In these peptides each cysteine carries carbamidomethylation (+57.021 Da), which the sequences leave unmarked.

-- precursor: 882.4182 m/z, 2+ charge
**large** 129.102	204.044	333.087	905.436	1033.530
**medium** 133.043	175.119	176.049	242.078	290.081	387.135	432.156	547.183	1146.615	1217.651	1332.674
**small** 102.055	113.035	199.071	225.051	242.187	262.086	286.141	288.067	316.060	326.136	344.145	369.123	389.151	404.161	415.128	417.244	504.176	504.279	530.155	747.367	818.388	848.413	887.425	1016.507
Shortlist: {"[+43.0058]-CEVDALKGTNESLER": "99%"}
Elemental formula: C70H118N22O29S
Calculated mass: 1762.8156 Da
Precursor mass error: +3.6 ppm
Intensity explained: 71%
From protein: Vimentin (VIM, P08670)
Protein positions: 328-342
Organism: Homo sapiens
Fragment matches: 175.119 (y_1 +R), 417.244 (y_3 +LE), 504.279 (y_4 +S), 747.367 (y_6 +NE), 848.413 (y_7 +T), 905.436 (y_8 +G), 1033.530 (y_9 +K), 1146.615 (y_10 +L), 1217.651 (y_11 +A), 1332.674 (y_12 +D), 204.044 (b_1 +[+43.0058]-C), 333.087 (b_2 +E), 432.156 (b_3 +V), 547.183 (b_4 +D), 887.425 (y_8-18), 1016.507 (y_9-17), 176.049 (a_1), 404.161 (a_3), 242.187 (int. LK), 286.141 (int. VDA), 326.136 (int. EVD-18), 344.145 (int. EVD), 102.055 (E immonium), 133.043 (C(cam) immonium)

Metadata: Sample: Homo sapiens. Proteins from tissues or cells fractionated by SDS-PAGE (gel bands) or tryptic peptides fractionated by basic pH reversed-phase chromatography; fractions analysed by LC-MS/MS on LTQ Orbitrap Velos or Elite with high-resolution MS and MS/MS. MS/MS fragmentation: HCD.